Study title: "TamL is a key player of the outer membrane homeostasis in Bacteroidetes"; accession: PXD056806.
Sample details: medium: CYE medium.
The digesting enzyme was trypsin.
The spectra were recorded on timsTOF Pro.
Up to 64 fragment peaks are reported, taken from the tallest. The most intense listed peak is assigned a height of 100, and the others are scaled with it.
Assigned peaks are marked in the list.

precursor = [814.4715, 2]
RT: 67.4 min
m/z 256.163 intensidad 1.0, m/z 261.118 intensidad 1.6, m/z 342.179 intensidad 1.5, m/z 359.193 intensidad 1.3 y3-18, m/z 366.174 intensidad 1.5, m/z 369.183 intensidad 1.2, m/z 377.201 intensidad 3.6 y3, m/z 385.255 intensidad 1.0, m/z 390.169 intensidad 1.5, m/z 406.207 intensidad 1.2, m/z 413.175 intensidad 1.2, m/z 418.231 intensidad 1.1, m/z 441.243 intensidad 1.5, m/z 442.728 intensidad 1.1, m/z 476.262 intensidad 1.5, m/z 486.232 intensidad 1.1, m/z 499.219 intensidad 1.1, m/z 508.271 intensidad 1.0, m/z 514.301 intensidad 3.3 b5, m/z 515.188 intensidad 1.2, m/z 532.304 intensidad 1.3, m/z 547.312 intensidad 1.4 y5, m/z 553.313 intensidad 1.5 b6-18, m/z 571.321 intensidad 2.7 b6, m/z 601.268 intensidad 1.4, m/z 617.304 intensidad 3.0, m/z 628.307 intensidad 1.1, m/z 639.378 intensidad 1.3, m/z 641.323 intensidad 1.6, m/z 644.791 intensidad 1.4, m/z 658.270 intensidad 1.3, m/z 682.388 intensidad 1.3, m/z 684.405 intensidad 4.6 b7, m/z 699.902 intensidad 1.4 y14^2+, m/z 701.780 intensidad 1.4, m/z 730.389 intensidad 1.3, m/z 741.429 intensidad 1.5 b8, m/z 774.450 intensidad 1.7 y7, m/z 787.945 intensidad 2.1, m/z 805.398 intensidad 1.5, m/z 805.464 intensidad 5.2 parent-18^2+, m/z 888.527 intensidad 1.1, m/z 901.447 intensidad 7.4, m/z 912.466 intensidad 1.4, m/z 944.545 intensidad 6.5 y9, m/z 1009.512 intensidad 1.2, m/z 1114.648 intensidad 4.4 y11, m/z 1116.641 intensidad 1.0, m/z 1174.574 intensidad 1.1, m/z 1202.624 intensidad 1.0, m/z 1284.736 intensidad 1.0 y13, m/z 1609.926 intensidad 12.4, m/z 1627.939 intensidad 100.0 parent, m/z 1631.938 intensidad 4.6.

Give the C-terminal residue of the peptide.
The residue is lysine (K).

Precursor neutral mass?
The value is 1626.928 Da, the product of (m/z − 1.00728) and 2.

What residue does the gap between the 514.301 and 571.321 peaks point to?
Difference 57.020, in line with glycine (G) (residue mass 57.021).

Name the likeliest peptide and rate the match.
TKNGLGIGILNAVTEK
Reliability: 99%

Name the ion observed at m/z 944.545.
That peak, m/z 944.545, is y9: the last 9 residues (GILNAVTEK), charge 1+.

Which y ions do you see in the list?
y3, y5, y7, y9, y11, y13 and y14.

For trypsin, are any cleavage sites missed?
Total missed: 1 (after K2).